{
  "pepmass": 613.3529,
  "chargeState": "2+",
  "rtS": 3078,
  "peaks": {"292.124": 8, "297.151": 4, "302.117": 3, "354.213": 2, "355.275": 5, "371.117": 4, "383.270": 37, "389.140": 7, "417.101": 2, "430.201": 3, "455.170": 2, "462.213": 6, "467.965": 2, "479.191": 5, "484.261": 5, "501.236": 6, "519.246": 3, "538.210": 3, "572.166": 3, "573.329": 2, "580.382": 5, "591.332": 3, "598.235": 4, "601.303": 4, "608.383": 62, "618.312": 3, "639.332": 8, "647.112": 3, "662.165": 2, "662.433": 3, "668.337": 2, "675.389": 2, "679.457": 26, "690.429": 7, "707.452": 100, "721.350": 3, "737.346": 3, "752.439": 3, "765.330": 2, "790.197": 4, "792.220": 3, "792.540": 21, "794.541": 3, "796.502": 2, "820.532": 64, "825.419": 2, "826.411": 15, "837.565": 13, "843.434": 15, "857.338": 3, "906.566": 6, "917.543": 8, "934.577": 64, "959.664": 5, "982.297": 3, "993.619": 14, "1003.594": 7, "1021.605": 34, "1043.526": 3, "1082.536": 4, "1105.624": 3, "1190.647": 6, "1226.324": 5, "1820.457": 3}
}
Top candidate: RLLPQVLNSW
Probability correct: 99%
Could also be: none
PTMs: none | Molecular formula: C57H92N16O14 | Monoisotopic mass: 1224.6979 Da | Precursor error: -5.4 ppm | Share of listed intensity explained: 78% | Bond coverage: 6 of 9 | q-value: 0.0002 | Source protein: Proline-, glutamic acid- and leucine-rich protein 1 (PELP1, Q8IZL8) | Protein positions: 400-409 | Taxon: Homo sapiens | Order taken from the database: R1-L3, P4-Q5
What each peak is:
y2	292.124
y4	519.246
y5	618.312
y7	843.434
b3	383.270
b5	608.383
b6	707.452
b7	820.532
b8	934.577
b9	1021.605
y3-NH3	389.140
y4-H2O	501.236
y5-NH3	601.303
y7-H2O	825.419
y7-NH3	826.411
b6-NH3	690.429
b8-NH3	917.543
b9-H2O	1003.594
a3	355.275
a5	580.382
a6	679.457
a7	792.540
a9	993.619
int PQVLNS	639.332

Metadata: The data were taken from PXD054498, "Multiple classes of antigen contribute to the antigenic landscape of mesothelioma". The analysed material came from Homo sapiens. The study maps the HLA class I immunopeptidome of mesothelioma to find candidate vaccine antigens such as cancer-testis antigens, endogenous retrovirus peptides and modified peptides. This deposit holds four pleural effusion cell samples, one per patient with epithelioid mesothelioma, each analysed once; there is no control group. Which protease was used? None; the peptides were measured undigested. Spectrometer: Bruker Daltonics timsTOF series.